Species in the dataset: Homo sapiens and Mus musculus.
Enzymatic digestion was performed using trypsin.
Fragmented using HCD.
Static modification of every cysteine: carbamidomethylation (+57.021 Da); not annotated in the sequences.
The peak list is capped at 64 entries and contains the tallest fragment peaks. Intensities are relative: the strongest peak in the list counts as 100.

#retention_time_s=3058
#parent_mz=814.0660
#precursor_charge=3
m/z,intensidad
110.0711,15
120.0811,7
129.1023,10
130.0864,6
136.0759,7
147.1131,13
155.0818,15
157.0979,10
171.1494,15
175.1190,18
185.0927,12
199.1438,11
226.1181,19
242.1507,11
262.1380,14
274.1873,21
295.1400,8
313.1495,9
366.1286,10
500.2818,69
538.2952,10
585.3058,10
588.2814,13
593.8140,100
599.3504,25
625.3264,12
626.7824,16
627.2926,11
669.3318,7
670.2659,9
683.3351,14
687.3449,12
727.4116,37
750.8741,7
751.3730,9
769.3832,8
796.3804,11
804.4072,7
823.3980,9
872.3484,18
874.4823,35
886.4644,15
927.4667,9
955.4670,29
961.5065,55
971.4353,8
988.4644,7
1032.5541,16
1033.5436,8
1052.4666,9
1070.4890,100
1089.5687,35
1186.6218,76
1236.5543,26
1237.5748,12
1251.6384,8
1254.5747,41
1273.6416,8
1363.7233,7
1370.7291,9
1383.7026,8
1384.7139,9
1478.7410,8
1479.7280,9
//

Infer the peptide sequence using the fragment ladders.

The 3+ precursor at m/z 814.0660 corresponds to a neutral mass of 2439.176 Da.

The y ions, taken from the C-terminus, build up from water plus a proton (19.018):
y1 175.1190: +156.1012 = R
y2 274.1873: +99.0683 = V
y4 500.2818: +226.0945 = a mass that would fit E + P
y5 599.3504: +99.0686 = V
y6 727.4116: +128.0612 = Q
y7 874.4823: +147.0707 = F
y8 961.5065: +87.0242 = S
y9 1032.5541: +71.0476 = A
y10 1089.5687: +57.0146 = G
y11 1186.6218: +97.0531 = P
y12 1273.6416: +87.0198 = S
Delta (MH+ - last y): 1166.54 = a gap that this step does not resolve

Series: b; read from: N-terminus; start: a proton (1.007):
b2 199.1438: +198.1365 = possibly V + V
b(n) 538.2952: +339.1514 = a gap that this step does not resolve
b(n) 625.3264: +87.0312 = S
b(n) 769.3832: +144.0568 = a mass that would fit G + S
b(n) 955.4670: +186.0838 = W
b(n) 1070.4890: +115.0220 = D
b(n) 1254.5747: +184.0857 = a mass that would fit P + S

Given the precursor mass, the b ion at 1070.4890 and the y ion at 1273.6416 break bonds that are 97.06 apart: P

Together the steps give {198.1365}{339.1514}S{144.0568}WDPSPGASFQV{226.0945}VR, with each open stretch written as its mass.

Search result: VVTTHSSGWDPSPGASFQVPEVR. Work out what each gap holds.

198.1365 = VV (calculated 198.137)
339.1514 = TTH (calculated 339.154)
144.0568 = SG (calculated 144.053)
226.0945 = PE (calculated 226.095)
The peptide's calculated mass is 2439.182 Da.

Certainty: 0.99
Peaks accounted for:
110.0711,Imm-H
120.0811,Imm-F
155.0818,internal-PG
157.0979,internal-PS-CO
171.1494,a2
175.1190,y1
185.0927,internal-PS
199.1438,b2
226.1181,internal-PGA
274.1873,y2
313.1495,internal-SPGA
500.2818,y4
538.2952,b5
585.3058,y11-NH3 2+
588.2814,internal-PGASFQ
593.8140,y11 2+
599.3504,y5
625.3264,b6
727.4116,y6
751.3730,b8-H2O
769.3832,b8
874.4823,y7
927.4667,a9
955.4670,b9
961.5065,y8
1032.5541,y9
1070.4890,b10
1089.5687,y10
1186.6218,y11
1236.5543,b12-H2O
1254.5747,b12
1273.6416,y12